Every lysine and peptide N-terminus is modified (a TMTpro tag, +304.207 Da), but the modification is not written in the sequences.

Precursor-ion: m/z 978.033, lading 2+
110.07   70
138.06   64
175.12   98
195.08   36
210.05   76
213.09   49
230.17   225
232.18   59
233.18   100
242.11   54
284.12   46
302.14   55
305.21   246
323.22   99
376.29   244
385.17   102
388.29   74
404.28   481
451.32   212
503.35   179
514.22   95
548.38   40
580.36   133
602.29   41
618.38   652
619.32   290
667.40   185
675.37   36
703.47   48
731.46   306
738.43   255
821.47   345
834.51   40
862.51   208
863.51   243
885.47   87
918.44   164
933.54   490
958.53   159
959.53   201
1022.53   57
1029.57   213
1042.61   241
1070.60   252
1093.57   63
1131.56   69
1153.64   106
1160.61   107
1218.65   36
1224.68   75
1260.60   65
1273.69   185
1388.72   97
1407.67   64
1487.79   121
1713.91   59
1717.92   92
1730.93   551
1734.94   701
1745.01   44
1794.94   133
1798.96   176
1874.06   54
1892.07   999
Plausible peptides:
1. VVDLMAHM(ox)ASKE (99%)
Chemical formula: C72[13C]14H145N17[15N]4O25S2
Intensity explained: 51%
Cleavages seen: 10 of 11
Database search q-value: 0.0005
Peak identities:
580.36	y2
667.40	y3
738.43	y4
885.47	y5
1022.53	y6
1093.57	y7
404.28	b1
503.35	b2
618.38	b3
731.46	b4
862.51	b5
933.54	b6
1070.60	b7
821.47	y5-CH4SO
958.53	y6-CH4SO
1029.57	y7-CH4SO
1160.61	y8-CH4SO
1273.69	y9-CH4SO
1388.72	y10-CH4SO
1487.79	y11-CH4SO
1153.64	b8-CH4SO
1224.68	b9-CH4SO
376.29	a1
703.47	a4
834.51	a5
1042.61	a7
110.07	Imm-H
305.21	cleaved tag

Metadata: Species sampled: Homo sapiens. Heart tissue reduced/alkylated (TCEP, chloroacetamide), SP3 Lys-C/trypsin digestion, TiO2 then Fe-NTA phosphopeptide enrichment, TMTpro labelling, high-pH reversed-phase fractionation into 12 fractions, nanoLC C18 on Q Exactive HF-X, DDA top15 HCD. Proteolytic enzyme: trypsin. The spectra were recorded on Q Exactive HF-X. Note that fragments of known charge are reported as if singly charged.